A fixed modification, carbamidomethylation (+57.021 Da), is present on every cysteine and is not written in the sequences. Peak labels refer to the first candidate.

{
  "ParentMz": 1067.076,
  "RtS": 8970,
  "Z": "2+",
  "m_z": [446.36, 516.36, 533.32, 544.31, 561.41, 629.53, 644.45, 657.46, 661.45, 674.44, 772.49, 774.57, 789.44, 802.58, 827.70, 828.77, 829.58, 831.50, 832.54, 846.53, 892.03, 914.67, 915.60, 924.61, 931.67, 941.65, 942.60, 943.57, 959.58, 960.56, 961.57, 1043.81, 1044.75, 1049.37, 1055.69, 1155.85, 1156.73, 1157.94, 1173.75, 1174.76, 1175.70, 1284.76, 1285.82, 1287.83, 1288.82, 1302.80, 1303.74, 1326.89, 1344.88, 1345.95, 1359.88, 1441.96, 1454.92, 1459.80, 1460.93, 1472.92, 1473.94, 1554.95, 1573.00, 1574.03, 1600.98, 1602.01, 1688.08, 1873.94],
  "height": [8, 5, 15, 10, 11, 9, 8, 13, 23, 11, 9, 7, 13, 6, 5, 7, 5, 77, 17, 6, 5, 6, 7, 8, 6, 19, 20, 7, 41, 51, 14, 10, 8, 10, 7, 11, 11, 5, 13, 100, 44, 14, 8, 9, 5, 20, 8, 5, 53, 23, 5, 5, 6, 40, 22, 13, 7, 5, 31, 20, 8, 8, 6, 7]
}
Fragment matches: y4+ 446.36, y5-NH3+ 516.36, y5+ 533.32, b5-NH3+ 544.31, b5+ 561.41, y6-NH3+ or y12++ 644.45, b6-NH3+ 657.46, y6+ 661.45, b6+ 674.44, b7-NH3+ 772.49, y7+ 774.57, b7+ 789.44, y8+ 831.50, y8+ isotope 832.54, b8+ 846.53, a9+ 931.67, b9-H2O+ 941.65, b9-NH3+ or y9-H2O+ 942.60, b9+ 959.58, y9+ 960.56, y9+ isotope 961.57, b10-NH3+ 1055.69, b11-H2O+ 1155.85, b11+ 1173.75, y11+ 1174.76, y11+ isotope 1175.70, b12-H2O+ 1284.76, b12-H2O+ isotope 1285.82, y12+ 1287.83, y12+ isotope 1288.82, b12+ 1302.80, b12+ isotope 1303.74, y13-H2O+ 1326.89, y13+ 1344.88, y13+ isotope 1345.95, b13+ 1359.88, y14-H2O+ 1441.96, b14-H2O+ 1454.92, y14+ 1459.80, y14+ isotope 1460.93, b14+ 1472.92, b14+ isotope 1473.94, y15-H2O+ 1554.95, y15+ 1573.00, y15+ isotope 1574.03, b15+ 1600.98, b15+ isotope 1602.01, b16+ 1688.08, b18+ 1873.94
Top hit: GYLNILDGILTEGIQSGEIK 0.50; alternatively GYLNILDGILTEGIQSGELK 0.50

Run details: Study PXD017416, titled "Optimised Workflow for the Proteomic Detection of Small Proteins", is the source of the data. The specimen is from Bacillus subtilis subsp. subtilis str. 168. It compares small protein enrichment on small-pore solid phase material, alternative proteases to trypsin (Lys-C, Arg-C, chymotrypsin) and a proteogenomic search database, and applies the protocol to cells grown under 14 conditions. The proteins underwent trypsin digestion. The experiment used CID for fragmentation. Fragment tolerance: 0.5 m/z.